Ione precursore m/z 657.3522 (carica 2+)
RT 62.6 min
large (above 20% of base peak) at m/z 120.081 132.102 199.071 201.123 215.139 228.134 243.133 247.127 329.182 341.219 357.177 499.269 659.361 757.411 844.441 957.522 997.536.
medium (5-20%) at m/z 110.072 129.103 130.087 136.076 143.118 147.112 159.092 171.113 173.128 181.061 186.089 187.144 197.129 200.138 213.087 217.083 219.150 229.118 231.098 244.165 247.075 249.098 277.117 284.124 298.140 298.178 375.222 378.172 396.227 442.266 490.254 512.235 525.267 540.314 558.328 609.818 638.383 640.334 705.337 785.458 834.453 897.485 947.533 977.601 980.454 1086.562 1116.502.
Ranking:
#1 GGLEISVPADLDK 0.99
Modified residues: none | Order not shown by the fragments: G1-L3, V7-A9, L11-D12
Explained peaks: 844.441 = y8 | 957.522 = y9 | 357.177 = b4 | 228.134 = b3 | 329.182 = a4 | 757.411 = y7 | 147.112 = y1 | 129.103 = y1-H2O | 1086.562 = y10 | 512.235 = internal PADLD | 284.124 = internal PAD | 490.254 = y4 | 375.222 = y3 | 640.334 = y6-H2O | 130.087 = y1-NH3 | 200.138 = a3
Likely also present: ESVPDFPLSPPK [z=2] - 217.083 = b2 | 244.165 = y2 | 341.219 = y3 | 638.383 = y6 | 785.458 = y7 | 997.536 = y9

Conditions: Taxonomy: Mus musculus. Sample conditions: material: primary myoblasts; genotype: floxed control (Tnf flox); time: 2 days differentiation; extract: cytoplasmic protein fraction. For digestion, trypsin was used. Fragmentation by HCD; spectra measured on Orbitrap Exploris 480.